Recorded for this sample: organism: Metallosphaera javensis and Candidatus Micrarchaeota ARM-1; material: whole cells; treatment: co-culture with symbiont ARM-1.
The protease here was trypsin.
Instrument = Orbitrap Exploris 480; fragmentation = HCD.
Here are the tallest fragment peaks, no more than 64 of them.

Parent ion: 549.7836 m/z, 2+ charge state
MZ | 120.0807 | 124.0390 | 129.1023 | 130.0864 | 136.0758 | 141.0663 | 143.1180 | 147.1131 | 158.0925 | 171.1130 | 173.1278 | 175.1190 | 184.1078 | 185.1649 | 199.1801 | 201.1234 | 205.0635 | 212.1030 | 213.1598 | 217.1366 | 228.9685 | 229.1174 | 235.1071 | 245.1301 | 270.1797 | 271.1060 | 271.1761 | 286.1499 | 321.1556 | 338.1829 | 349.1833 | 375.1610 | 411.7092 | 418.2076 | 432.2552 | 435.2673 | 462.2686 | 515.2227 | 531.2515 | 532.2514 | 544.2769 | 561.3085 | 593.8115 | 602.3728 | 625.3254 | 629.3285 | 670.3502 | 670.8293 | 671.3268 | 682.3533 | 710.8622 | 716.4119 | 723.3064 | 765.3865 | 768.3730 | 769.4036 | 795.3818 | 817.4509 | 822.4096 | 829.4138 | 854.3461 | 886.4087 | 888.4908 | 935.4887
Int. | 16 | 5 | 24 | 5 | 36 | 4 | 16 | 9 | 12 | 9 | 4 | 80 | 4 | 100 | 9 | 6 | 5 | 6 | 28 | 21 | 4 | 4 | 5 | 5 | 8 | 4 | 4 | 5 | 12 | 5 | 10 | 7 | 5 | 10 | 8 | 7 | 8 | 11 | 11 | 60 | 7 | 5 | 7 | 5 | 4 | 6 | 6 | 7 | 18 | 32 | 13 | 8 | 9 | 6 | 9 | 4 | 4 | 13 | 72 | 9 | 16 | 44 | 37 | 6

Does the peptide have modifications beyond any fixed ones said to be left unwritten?
Yes. Modification list: oxidation on M4.

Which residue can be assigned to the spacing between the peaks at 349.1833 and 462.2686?
Peak-to-peak difference 113.0853; matches leucine or isoleucine (L/I), residue mass 113.0841.

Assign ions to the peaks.
y1 175.1190; y3 349.1833; y4 462.2686; y5 625.3254; y6 682.3533; y8 886.4087; b2 213.1598; b3 270.1797; y1-NH3 158.0925; y7-CH4SO 765.3865; y8-CH4SO 822.4096; y9-CH4SO 935.4887; a2 185.1649; immonium Y 136.0758

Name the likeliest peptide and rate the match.
VIGM[Oxidation]GYLSSR
Match probability: 99%
Other possibilities: none

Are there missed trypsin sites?
No, none.